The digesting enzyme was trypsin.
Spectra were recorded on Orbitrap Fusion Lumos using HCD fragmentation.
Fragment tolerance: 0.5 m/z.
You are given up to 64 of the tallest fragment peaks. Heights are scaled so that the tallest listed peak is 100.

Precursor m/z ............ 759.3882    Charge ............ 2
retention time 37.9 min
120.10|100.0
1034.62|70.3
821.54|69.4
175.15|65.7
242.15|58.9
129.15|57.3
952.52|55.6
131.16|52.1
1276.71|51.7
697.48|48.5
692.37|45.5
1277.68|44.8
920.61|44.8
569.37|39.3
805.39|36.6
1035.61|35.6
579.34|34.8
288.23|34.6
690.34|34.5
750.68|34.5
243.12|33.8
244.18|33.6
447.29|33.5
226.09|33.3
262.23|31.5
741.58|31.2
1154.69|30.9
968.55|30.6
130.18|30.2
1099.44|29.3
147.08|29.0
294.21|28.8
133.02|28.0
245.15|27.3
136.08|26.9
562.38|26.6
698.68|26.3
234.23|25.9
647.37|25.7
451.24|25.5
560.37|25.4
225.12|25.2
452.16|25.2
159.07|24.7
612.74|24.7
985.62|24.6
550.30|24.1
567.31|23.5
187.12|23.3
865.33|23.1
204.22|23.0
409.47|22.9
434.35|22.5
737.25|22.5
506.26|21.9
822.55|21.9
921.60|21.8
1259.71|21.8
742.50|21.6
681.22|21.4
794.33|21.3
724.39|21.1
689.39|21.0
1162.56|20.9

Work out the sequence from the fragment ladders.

The neutral mass is 1516.762 Da for the 2+ precursor at m/z 759.3882.

Starting from water plus a proton (19.018), the y series reads from the C-terminus:
y1 175.15: +156.13 = R
y3 451.24: +276.09 = a mass that would fit E + F, or E + M(+15.99), or L/I + Y
y4 579.34: +128.10 = K/Q
y5 692.37: +113.03 = L/I
y6 821.54: +129.17 = E
y7 920.61: +99.07 = V
y8 1034.62: +114.01 = N
y9 1162.56: +127.94 = K/Q
y10 1276.71: +114.15 = N
The whole peptide (MH+) lies 241.06 above the last y ion, matching a mass that would fit K/Q + L/I

b series, N-terminal residue first, counted from a proton (1.007):
b2 242.15: +241.14 = a mass that would fit K/Q + L/I
b? 697.48: +455.33 = residues not identified by this step

From these steps alone: <241.14>N(K/Q)NVEL(K/Q)<276.09>R. L stands for leucine or isoleucine, which have the same mass.

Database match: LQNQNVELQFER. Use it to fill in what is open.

- LQ: calculated 241.143, observed 241.14
- FE: calculated 276.111, observed 276.09
Total: 1516.763 Da calculated, 1516.762 Da from the precursor.

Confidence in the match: very high
Assignments: y1 (175.15) | y3 (451.24) | y4 (579.34) | y5 (692.37) | y6 (821.54) | y7 (920.61) | y8 (1034.62) | y9 (1162.56) | y10 (1276.71) | b2 (242.15) | b6 (697.48) | y3-NH3 (434.35) | y4-NH3 (562.38) | y10-NH3 (1259.71) | b2-NH3 (225.12) | p-H2O^2 (750.68) | imm(F) (120.10) | b6+i (698.68) | y6+i (822.55) | y7+i (921.60) | y8+i (1035.61) | y10+i (1277.68)